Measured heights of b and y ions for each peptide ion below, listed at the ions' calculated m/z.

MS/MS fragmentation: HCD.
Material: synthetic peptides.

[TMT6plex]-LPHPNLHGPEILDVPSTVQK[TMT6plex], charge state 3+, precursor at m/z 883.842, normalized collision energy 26
343.254	25	b1
376.276	11	y1
444.771	14	y6++
451.276	4	b6++
504.334	11	y2
519.806	18	b7++
548.317	18	b8++
577.366	14	b3
603.403	7	y3
661.364	21	b10++
717.906	29	b11++
774.448	29	b12++
791.482	7	y5
831.962	100	b13++
874.991	11	y14++
881.496	93	b14++
888.535	100	y6
901.546	7	b6
987.604	14	y7
1037.081	7	y17++
1038.605	11	b7
1102.631	14	y8
1154.137	11	y19++
1215.715	7	y9

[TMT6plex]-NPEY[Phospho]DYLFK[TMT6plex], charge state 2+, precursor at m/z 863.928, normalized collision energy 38
344.213	100	b1
376.276	48	y1
441.266	4	b2
523.344	37	y2
570.308	11	b3
636.428	16	y3
692.325	4	y8++
799.492	41	y4
813.338	5	b4
914.518	8	y5
928.365	22	b5
1091.428	10	b6
1157.548	5	y6
1204.512	8	b7
1286.591	2	y7
1351.581	5	b8
1383.644	17	y8

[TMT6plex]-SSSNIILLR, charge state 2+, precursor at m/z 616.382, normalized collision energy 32
175.119	100	y1
288.203	8	y2
317.202	19	b1
401.287	8	y3
404.234	7	b2
491.266	5	b3
514.371	8	y4
605.309	42	b4
627.455	6	y5
718.393	93	b5
741.498	5	y6
828.530	11	y7
831.477	88	b6
915.562	26	y8
944.561	69	b7
1057.646	40	b8